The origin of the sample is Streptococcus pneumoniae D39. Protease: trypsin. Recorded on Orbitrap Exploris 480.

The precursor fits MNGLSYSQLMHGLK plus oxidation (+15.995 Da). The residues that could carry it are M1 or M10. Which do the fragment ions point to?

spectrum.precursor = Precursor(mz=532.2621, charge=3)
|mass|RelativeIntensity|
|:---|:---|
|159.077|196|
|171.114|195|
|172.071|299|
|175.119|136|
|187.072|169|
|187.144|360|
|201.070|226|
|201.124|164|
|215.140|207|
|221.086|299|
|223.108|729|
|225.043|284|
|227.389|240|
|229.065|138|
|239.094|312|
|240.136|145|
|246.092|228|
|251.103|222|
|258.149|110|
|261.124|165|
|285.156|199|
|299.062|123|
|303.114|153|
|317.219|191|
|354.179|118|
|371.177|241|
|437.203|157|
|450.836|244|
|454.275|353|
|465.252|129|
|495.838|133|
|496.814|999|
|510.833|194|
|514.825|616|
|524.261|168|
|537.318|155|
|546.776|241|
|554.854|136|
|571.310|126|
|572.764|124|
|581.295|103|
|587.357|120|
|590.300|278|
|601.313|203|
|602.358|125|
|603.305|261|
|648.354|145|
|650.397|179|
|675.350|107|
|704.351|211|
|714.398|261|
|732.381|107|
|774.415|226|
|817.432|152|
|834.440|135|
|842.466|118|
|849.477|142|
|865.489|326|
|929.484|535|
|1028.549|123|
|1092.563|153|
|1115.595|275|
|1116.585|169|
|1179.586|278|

The modification must be on M10, not on M1, to fit y10(2+) at 590.300, y8 at 929.484 and y10 at 1179.586. M10 is the site: MNGLSYSQLM(ox)HGLK.

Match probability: 99%
Fragment assignments:
229.065,b2-NH3
246.092,b2
285.156,int. NGL
303.114,b3
317.219,y3
454.275,y4
465.252,y8(2+)
537.318,y5-CH4SO
546.776,y9(2+)
581.295,y10-H2O(2+)
590.300,y10(2+)
601.313,y5
650.397,y6-CH4SO
675.350,y12(2+)
714.398,y6
732.381,y13(2+)
842.466,y7
865.489,y8-CH4SO
929.484,y8
1028.549,y9-CH4SO
1092.563,y9
1115.595,y10-CH4SO
1179.586,y10